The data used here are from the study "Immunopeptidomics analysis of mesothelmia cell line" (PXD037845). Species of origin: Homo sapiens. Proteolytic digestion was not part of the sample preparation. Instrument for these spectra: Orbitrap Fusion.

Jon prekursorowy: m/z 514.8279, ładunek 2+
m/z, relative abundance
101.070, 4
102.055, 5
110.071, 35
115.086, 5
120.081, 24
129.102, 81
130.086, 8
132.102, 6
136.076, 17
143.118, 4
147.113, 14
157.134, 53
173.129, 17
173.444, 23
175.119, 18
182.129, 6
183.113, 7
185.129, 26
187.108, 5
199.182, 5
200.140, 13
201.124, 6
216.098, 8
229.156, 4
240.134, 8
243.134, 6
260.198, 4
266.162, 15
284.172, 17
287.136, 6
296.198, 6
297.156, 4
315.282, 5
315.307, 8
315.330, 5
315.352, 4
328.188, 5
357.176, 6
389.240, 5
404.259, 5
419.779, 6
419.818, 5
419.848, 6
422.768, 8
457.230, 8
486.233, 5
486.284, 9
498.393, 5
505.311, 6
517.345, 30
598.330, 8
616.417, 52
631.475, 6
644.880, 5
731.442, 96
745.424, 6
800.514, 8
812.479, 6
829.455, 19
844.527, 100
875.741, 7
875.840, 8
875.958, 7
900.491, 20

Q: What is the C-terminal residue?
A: That is arginine (R).

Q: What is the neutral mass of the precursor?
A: It comes to 1027.641 Da, via (m/z − 1.00728) × 2.

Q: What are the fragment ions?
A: 175.119 (y1 +R) | 404.259 (y3 +TK) | 517.345 (y4 +L) | 616.417 (y5 +V) | 731.442 (y6 +D) | 844.527 (y7 +I) | 422.768 (y7++) | 185.129 (b2 +AI) | 157.134 (a2) | 328.188 (internal IDV)

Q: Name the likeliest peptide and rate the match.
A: AIIDVLTKR
Estimated confidence: 99%

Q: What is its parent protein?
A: Annexin A8 (ANXA8, P13928), residues 43 to 51 (other genes whose proteins hold it: 1).

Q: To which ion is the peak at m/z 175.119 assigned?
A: The peak at m/z 175.119 is assigned to y1, which represents the last residue (R), charge 1+.